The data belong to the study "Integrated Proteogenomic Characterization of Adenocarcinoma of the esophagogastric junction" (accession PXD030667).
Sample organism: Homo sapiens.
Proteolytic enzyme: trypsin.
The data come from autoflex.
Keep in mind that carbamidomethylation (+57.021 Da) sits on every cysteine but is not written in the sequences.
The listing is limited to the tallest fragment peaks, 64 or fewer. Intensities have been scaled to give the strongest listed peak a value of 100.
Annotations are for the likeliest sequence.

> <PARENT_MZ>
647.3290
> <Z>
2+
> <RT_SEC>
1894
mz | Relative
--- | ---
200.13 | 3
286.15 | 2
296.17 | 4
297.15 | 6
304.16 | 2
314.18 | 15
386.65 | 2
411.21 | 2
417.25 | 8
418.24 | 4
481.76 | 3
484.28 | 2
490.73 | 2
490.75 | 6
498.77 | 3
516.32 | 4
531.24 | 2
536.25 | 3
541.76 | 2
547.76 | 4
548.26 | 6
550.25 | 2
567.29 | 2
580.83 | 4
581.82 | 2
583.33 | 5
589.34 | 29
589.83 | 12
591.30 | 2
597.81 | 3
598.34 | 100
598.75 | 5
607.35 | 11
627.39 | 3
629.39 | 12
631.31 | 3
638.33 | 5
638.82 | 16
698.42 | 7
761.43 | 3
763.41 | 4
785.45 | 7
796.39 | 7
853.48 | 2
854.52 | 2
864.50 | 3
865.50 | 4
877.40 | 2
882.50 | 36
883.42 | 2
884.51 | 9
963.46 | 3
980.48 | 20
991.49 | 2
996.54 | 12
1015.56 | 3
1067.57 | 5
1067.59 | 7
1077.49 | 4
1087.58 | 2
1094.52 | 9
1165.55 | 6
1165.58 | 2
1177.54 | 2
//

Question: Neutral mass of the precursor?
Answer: Take the m/z, subtract 1.00728, multiply what remains by 2, and you get 1292.643 Da.

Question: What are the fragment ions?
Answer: y2+ = 304.16 | y3+ = 417.25 | y4+ = 516.32 | y5+ = 629.39 | y6+ = 796.39 | y7+ = 883.42 | y8+ = 980.48 | y8++ = 490.75 | y9+ = 1094.52 | y9++ = 547.76 | y10+ = 1165.55 | b3+ = 314.18 | y2-H2O+ = 286.15 | y6-H3PO4+ = 698.42 | y7-H3PO4+ = 785.45 | y8-H3PO4+ = 882.50 | y8-NH3+ = 963.46 | y9-H3PO4+ = 996.54 | y9-NH3+ = 1077.49 | y9-H3PO4++ = 498.77 | y10-H3PO4+ = 1067.59 | b3-H2O+ = 296.17 | b3-NH3+ = 297.15 | b6-H3PO4+ = 567.29 | p-H3PO4++ = 598.34 | p-H2O++ = 638.33 | p-NH3++ = 638.82

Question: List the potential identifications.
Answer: KANPSS(ph)LVLER
Reliability: very high, 98%
Alternatives: nothing close